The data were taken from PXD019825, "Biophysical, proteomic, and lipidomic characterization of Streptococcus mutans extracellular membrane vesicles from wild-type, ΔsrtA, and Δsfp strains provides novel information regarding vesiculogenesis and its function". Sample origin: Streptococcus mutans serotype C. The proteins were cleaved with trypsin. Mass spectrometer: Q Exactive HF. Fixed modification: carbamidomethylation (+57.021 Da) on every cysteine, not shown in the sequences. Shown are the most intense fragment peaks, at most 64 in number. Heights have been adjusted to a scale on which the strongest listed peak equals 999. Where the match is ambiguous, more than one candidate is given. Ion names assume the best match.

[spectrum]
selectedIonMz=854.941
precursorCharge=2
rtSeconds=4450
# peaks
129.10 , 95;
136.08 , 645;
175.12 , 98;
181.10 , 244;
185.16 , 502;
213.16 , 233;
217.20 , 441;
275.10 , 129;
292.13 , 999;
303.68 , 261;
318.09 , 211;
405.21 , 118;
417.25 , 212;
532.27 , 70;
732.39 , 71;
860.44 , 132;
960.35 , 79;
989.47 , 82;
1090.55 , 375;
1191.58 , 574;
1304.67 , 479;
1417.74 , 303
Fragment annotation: 292.13 (b2) | 136.08 (imm. Y) | 1191.58 (y10) | 1304.67 (y11) | 1090.55 (y9) | 1417.74 (y12) | 417.25 (y3) | 860.44 (y7) | 275.10 (b2-NH3) | 405.21 (b3) | 175.12 (y1) | 732.39 (y6) | 532.27 (y4)
Best hit: YQILTTEQSIDLER
Probability: 99%
Not ruled out: none close
Elemental formula: C74H121N19O27
Share of listed intensity explained: 66%
Cleavages seen: 9 of 13
Protein's organism: Streptococcus mutans
Residues whose order the peaks leave open: Y1-Q2, T6-E7, S9-I10, L12-E13